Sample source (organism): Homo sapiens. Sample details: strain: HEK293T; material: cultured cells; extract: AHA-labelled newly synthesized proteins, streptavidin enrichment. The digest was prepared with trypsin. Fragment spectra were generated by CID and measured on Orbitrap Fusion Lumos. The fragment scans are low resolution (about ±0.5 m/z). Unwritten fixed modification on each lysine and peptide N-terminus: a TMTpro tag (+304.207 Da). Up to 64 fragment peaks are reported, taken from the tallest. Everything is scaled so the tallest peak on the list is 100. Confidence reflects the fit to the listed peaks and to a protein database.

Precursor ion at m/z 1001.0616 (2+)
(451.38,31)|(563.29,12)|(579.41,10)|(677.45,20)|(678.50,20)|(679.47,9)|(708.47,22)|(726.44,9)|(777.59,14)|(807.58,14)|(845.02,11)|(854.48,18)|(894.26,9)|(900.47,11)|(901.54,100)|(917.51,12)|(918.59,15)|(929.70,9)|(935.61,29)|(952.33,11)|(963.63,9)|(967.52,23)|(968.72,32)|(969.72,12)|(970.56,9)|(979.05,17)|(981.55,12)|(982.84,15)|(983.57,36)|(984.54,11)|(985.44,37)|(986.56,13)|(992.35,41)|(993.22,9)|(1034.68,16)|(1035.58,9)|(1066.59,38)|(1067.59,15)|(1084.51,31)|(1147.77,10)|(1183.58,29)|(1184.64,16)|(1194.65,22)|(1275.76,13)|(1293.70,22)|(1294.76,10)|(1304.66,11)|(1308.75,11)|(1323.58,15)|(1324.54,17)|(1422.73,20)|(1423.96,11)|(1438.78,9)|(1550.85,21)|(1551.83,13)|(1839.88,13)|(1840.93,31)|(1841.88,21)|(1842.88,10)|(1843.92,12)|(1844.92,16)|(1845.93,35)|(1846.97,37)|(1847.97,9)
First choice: EEYQLVQVEQK
ID confidence: 0.99
Modifications: only the fixed ones; Molecular formula: C77[13C]14H147N17[15N]4O28; Monoisotopic mass: 2000.1076 Da; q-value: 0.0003; Source protein: Nucleolar RNA helicase 2 (DDX21, Q9NR30); Position in protein: 545-555; Organism: Homo sapiens
What each peak is:
(451.38,31) y1|(563.29,12) b2|(579.41,10) y2|(677.45,20) unassigned|(678.50,20) unassigned|(679.47,9) unassigned|(708.47,22) y3|(726.44,9) b3|(777.59,14) unassigned|(807.58,14) y4|(845.02,11) unassigned|(854.48,18) b4|(894.26,9) unassigned|(900.47,11) unassigned|(901.54,100) unassigned|(917.51,12) unassigned|(918.59,15) y5-NH3|(929.70,9) unassigned|(935.61,29) y5|(952.33,11) unassigned|(963.63,9) unassigned|(967.52,23) b5|(968.72,32) unassigned|(969.72,12) unassigned|(970.56,9) unassigned|(979.05,17) unassigned|(981.55,12) unassigned|(982.84,15) unassigned|(983.57,36) unassigned|(984.54,11) unassigned|(985.44,37) unassigned|(986.56,13) unassigned|(992.35,41) precursor-H2O++|(993.22,9) unassigned|(1034.68,16) y6|(1035.58,9) y6 M+1|(1066.59,38) b6|(1067.59,15) b6 M+1|(1084.51,31) unassigned|(1147.77,10) y7|(1183.58,29) unassigned|(1184.64,16) unassigned|(1194.65,22) b7|(1275.76,13) y8 or b8-H2O|(1293.70,22) b8|(1294.76,10) b8 M+1|(1304.66,11) unassigned|(1308.75,11) unassigned|(1323.58,15) unassigned|(1324.54,17) unassigned|(1422.73,20) b9|(1423.96,11) unassigned|(1438.78,9) y9|(1550.85,21) b10|(1551.83,13) b10 M+1|(1839.88,13) unassigned|(1840.93,31) unassigned|(1841.88,21) unassigned|(1842.88,10) unassigned|(1843.92,12) unassigned|(1844.92,16) unassigned|(1845.93,35) unassigned|(1846.97,37) unassigned|(1847.97,9) unassigned